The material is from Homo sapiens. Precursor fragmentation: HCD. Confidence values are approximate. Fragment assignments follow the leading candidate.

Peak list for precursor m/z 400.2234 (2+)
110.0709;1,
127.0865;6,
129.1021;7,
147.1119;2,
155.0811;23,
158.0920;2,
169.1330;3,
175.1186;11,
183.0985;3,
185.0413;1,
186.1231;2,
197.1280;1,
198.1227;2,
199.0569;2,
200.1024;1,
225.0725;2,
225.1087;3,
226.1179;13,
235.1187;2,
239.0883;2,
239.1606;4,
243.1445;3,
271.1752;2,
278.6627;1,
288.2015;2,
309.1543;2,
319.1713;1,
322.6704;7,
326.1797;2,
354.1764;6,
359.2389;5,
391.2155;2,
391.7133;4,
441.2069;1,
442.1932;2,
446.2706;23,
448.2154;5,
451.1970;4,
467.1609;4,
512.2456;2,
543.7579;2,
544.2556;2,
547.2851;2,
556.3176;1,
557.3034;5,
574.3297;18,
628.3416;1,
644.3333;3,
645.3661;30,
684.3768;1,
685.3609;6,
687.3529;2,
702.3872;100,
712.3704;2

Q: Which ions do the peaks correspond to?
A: 175.1186 is y1 +R; 288.2015 is y2 +L; 359.2389 is y3 +A; 446.2706 is y4 +S; 574.3297 is y5 +Q; 645.3661 is y6 +A; 702.3872 is y7 +G; 155.0811 is b2 +PG; 226.1179 is b3 +A; 354.1764 is b4 +Q; 441.2069 is b5 +S; 512.2456 is b6 +A; 158.0920 is y1-NH3; 271.1752 is y2-NH3; 556.3176 is y5-H2O; 557.3034 is y5-NH3; 278.6627 is y5-H2O²⁺; 628.3416 is y6-NH3; 684.3768 is y7-H2O; 685.3609 is y7-NH3; 127.0865 is a2; 198.1227 is a3; 326.1797 is a4; 391.2155 is parent-H2O²⁺; 391.7133 is parent-NH3²⁺; 200.1024 is int AQ

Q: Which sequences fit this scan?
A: PGAQSALR, 99%

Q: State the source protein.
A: Small ribosomal subunit protein uS11 (RPS14, P62263), residues 110 to 117.

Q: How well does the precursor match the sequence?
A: Against the calculated m/z of 400.2247, the error is -3.2 ppm.

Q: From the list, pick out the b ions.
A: b2, b3, b4, b5 and b6.

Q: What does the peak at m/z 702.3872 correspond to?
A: m/z 702.3872 is y7: the last 7 residues (GAQSALR), charge 1+.